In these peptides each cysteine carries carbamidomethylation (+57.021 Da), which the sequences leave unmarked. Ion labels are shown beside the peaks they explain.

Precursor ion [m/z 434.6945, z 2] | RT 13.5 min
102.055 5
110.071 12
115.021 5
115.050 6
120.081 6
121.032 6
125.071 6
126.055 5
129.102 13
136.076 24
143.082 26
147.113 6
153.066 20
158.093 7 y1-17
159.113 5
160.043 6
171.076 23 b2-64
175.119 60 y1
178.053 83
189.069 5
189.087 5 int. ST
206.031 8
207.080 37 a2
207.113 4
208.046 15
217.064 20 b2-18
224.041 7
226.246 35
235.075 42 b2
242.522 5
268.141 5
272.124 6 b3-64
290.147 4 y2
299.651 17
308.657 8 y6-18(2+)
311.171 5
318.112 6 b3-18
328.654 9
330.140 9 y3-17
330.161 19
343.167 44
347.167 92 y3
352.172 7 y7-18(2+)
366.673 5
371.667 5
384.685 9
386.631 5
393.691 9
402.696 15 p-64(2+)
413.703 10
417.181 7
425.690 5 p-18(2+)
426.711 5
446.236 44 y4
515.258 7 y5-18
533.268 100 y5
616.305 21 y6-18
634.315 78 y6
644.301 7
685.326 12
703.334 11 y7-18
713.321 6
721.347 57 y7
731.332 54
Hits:
1) M[Oxidation]STSVGDR - 0.99
Chemical formula: C32H57N11O15S | Calculated monoisotopic mass: 867.3756 Da | Mass error: -1.4 ppm | Explained intensity: 55% | Precursor neutral mass: 867.374 Da | Peptide ends: one end was not made by the enzyme | Order taken from the database: none

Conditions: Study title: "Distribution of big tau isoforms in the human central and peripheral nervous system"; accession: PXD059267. Sample from Homo sapiens. Cleaved with trypsin. Precursors were fragmented using HCD; instrument: Orbitrap Exploris 480.